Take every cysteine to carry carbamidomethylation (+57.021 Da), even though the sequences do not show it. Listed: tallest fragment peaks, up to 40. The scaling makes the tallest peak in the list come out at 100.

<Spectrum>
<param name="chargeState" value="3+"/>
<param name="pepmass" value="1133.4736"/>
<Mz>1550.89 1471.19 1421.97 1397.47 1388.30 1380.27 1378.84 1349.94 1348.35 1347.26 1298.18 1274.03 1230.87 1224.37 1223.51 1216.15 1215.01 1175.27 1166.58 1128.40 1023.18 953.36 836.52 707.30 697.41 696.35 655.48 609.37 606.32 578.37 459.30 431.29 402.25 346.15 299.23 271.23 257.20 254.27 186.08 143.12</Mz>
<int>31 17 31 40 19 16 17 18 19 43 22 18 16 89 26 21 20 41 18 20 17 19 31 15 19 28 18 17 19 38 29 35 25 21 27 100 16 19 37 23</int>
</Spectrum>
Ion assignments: none
What it could be: unidentified

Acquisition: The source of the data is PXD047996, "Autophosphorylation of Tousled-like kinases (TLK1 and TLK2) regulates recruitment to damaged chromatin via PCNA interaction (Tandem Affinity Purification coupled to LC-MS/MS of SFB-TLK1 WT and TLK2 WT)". Source organism: Homo sapiens. Sample conditions: strain: HEK293T; material: cell lysate, soluble fraction; genotype: overexpression of SFB-tagged TLK2 wild type; treatment: bait SFB-TLK2; time: 24 hours after transfection; medium: DMEM with 10% fetal bovine serum; extract: tandem affinity purification (streptavidin, S-protein). What were the spectra measured on? Orbitrap Fusion. Fragment tolerance: 0.5 m/z.